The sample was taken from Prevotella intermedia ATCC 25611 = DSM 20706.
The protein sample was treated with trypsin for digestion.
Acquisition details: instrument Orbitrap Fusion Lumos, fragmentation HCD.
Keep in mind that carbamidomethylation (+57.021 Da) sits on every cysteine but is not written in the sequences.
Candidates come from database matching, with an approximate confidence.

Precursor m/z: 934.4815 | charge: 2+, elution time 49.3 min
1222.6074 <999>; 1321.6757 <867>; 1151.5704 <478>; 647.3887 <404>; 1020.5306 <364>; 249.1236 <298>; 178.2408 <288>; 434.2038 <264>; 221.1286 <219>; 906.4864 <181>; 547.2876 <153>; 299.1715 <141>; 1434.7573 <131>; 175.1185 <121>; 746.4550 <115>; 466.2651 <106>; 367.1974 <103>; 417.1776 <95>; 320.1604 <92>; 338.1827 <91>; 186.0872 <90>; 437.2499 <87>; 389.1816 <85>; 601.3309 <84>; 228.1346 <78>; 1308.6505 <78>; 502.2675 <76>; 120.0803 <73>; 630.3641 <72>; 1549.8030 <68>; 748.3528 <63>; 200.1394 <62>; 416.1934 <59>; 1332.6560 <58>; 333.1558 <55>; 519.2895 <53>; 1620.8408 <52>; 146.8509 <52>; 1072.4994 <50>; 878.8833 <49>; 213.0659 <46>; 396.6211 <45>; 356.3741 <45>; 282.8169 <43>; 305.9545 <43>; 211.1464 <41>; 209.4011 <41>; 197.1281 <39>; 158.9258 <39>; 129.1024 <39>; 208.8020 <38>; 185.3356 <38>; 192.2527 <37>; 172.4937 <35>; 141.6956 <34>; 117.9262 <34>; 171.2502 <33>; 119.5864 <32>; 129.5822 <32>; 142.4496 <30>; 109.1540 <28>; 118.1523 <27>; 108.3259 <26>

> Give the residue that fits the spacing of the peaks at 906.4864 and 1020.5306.
Between the peaks lies a gap of 114.0442, matching asparagine (N), for which the residue mass is 114.0429.

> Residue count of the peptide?
Length: 16 residues.

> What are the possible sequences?
TFANIVAMNCVPIVYR
ID confidence: very high

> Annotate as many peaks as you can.
F immonium 120.0803
y1 175.1185
int. AN 186.0872
int. VP 197.1281
int. NI-CO 200.1394
int. PI 211.1464
a2 221.1286
int. NI 228.1346
b2 249.1236
int. ANI 299.1715
b3 320.1604
int. FAN 333.1558
y2 338.1827
b4-H2O 416.1934
b4-NH3 417.1776
b4 434.2038
y3 437.2499
a5 519.2895
b5 547.2876
y5-NH3 630.3641
y5 647.3887
y6 746.4550
y7 906.4864
y8 1020.5306
y9 1151.5704
y10 1222.6074
y11 1321.6757
y12 1434.7573

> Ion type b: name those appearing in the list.
b2, b3, b4 and b5.

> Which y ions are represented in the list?
y1, y2, y3, y5, y6, y7, y8, y9, y10, y11 and y12.

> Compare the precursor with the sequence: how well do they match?
Referenced to the computed m/z of 934.4815, the error is 0.0 ppm.

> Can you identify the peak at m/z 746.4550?
m/z 746.4550, ion y6, the last 6 residues (VPIVYR), charge 1+.